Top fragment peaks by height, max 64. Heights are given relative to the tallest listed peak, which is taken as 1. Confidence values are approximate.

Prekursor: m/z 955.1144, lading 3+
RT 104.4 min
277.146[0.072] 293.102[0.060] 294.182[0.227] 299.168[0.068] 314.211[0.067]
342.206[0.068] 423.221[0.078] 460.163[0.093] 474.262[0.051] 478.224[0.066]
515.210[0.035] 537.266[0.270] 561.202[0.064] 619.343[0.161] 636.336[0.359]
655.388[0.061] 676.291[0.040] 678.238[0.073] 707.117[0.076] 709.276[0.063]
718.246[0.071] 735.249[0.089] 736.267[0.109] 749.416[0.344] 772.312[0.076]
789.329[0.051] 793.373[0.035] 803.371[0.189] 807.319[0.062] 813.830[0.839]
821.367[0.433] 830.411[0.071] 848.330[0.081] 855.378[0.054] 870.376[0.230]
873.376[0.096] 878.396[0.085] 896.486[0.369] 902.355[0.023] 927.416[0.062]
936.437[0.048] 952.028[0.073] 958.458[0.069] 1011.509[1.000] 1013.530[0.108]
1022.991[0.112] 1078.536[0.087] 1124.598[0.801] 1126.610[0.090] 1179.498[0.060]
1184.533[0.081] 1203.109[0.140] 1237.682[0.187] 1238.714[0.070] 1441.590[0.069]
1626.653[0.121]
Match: ATN[+0.9840]GDTFLGGEDFDNALLDFLVNEFK
Match confidence: 90%
Mods: deamidation on N3; Monoisotopic mass: 2862.3236 Da; Error: -0.8 ppm; Matched intensity: 58%; Bond coverage: 15 of 25; Measured neutral mass: 2862.321 Da; Stretches of unproven order: A1-D5, T6-F7, G10-D12, F13-D14, N15-A16, F25-K26
Marked peaks: 294.182 y2; 423.221 y3; 460.163 b5; 537.266 y4; 619.343 y10^2; 636.336 y5; 749.416 y6; 793.373 a8; 803.371 b8-H2O; 821.367 b8; 878.396 b9; 896.486 y7; 1011.509 y8; 1078.536 y19^2; 1124.598 y9; 1179.498 b12; 1237.682 y10; 1441.590 b14; 1626.653 b16

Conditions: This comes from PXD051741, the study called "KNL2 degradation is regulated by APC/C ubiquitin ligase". Sample: Arabidopsis thaliana. Sample conditions: extract: IgG bead affinity purification, in-gel tryptic digest. The proteins underwent trypsin digestion. Instrument used: maXis.